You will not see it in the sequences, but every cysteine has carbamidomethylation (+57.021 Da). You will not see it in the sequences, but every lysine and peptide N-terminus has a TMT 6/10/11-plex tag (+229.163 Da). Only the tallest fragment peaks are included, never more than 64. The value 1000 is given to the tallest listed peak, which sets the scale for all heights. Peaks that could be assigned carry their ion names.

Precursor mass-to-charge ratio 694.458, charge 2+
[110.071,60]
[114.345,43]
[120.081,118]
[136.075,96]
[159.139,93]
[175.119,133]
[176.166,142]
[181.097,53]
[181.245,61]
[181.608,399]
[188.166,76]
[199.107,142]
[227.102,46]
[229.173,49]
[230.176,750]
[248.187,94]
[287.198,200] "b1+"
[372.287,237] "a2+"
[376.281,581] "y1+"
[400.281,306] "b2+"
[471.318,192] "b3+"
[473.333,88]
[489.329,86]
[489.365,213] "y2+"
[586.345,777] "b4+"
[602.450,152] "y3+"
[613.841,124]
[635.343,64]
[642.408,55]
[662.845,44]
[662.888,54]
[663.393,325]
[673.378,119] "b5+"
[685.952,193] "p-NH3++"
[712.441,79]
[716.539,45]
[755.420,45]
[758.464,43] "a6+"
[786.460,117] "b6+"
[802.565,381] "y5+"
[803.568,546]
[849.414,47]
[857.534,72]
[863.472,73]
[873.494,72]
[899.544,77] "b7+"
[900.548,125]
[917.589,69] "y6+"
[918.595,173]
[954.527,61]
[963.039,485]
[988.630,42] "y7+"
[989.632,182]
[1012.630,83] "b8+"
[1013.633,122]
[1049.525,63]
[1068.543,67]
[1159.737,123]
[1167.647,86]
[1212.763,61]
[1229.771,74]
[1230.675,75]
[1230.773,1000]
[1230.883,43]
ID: GIAN[Deamidated]SILIK
Assignment confidence: 99%
Other candidates: none in contention
Elemental formula: C58[13C]8H116N12[15N]2O17 | Calculated mass: 1386.8852 Da | Explained intensity: 35% | Bonds covered: 8 of 8 | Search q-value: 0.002 | From protein: Enolase (eno, P0A6Q1) | Protein positions: 334-342 | Stretches of unproven order: none

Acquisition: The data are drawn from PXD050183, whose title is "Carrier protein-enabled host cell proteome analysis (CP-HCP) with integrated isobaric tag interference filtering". organism=Escherichia coli. Sample conditions: strain: DH5-alpha; material: cell lysate digest; medium: LB broth. enzyme=trypsin. Which instrument and fragmentation? Orbitrap Fusion and HCD.